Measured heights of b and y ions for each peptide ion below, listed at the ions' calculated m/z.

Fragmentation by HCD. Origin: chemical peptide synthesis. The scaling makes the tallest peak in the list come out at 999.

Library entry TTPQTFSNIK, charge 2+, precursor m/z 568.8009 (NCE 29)
147.113 86 y1
203.103 117 b2
419.227 10 y7^2+
461.272 27 y4
467.753 999 y8^2+
518.277 40 y9^2+
608.340 32 y5
676.330 25 b6
709.388 125 y6
837.446 34 y7
934.499 187 y8

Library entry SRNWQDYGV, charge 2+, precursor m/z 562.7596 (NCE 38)
118.086 243 y1
175.108 258 y2
358.183 117 b3
544.263 102 b4
672.321 125 b5
787.348 999 b6
950.411 68 b7
1007.433 100 b8

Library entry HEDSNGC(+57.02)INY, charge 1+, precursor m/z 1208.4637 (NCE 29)
267.109 423 b2
296.124 40 y2
382.136 356 b3
409.208 24 y3
469.168 213 b4
569.239 27 y4
583.211 445 b5
626.260 13 y5
640.232 489 b6
740.303 29 y6
800.263 999 b7
827.335 45 y7
913.347 822 b8
942.362 54 y8
1027.390 742 b9
1071.405 52 y9